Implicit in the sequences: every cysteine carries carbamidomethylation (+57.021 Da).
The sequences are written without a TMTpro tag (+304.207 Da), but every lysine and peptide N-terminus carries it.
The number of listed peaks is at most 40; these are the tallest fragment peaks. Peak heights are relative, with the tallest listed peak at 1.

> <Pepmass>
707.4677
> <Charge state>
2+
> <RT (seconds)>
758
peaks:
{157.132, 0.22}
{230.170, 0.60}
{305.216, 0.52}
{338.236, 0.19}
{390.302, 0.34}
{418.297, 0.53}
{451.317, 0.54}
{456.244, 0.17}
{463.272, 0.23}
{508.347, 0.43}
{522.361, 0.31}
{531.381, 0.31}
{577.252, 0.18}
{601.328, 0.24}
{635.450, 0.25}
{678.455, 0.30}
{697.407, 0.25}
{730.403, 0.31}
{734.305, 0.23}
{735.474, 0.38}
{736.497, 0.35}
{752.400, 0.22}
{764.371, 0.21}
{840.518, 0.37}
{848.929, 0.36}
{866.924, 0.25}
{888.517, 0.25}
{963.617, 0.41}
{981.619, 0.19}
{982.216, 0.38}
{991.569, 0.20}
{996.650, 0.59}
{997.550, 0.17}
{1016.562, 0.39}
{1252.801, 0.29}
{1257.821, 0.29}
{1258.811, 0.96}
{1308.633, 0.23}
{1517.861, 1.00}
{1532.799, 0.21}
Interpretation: ILFTLAK - 0.99
Modifications: only the fixed ones
Theoretical neutral mass: 1412.9252 Da
Matched intensity: 32%
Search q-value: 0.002
From protein: Intraflagellar transport protein 122 homolog (IFT122, Q9HBG6)
Protein positions: 998-1004
Taxon: Homo sapiens
Residues whose order the peaks leave open: none
Explained peaks: 305.216 = whole tag, 390.302 = a1, 418.297 = b1, 451.317 = y1, 522.361 = y2, 531.381 = b2, 635.450 = y3, 678.455 = b3, 736.497 = y4, 963.617 = b6, 996.650 = y6

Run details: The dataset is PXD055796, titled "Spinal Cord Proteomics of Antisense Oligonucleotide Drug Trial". The sample was sourced from Homo sapiens. The sample: run type: fraction series; material: spinal cord tissue; extract: high-pH reversed-phase peptide fraction; fraction: 62. Proteins were subjected to digestion with trypsin. Which instrument and fragmentation? Orbitrap Astral and HCD.